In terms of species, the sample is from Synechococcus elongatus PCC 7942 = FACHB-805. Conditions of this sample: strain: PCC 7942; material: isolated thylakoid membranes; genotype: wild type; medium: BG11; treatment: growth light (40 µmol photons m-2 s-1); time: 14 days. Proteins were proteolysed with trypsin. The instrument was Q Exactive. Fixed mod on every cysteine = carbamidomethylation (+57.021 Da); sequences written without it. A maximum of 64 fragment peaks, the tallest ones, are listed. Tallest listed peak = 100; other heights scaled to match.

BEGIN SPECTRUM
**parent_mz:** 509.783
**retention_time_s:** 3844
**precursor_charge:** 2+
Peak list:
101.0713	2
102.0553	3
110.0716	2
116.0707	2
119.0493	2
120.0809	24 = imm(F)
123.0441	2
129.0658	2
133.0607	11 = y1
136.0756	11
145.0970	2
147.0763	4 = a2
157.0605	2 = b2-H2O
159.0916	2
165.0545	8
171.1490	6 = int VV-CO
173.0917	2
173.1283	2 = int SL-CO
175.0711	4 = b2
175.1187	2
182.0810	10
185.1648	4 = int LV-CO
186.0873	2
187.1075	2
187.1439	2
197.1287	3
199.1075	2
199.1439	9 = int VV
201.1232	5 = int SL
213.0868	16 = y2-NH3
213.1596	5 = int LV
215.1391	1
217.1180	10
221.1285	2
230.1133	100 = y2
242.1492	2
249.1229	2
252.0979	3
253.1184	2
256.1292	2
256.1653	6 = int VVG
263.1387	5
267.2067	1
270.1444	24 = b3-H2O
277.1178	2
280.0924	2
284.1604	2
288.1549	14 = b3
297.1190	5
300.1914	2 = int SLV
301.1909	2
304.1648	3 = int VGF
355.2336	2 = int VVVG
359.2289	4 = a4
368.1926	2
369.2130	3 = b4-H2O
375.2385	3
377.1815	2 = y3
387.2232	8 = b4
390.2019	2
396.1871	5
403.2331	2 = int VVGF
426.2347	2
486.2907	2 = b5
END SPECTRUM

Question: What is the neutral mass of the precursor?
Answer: 1017.551 Da, obtained as 2 × (m/z − 1.00728).

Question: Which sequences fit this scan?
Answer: SSLVVVGFPN
Est. probability: 99%
Other contenders: none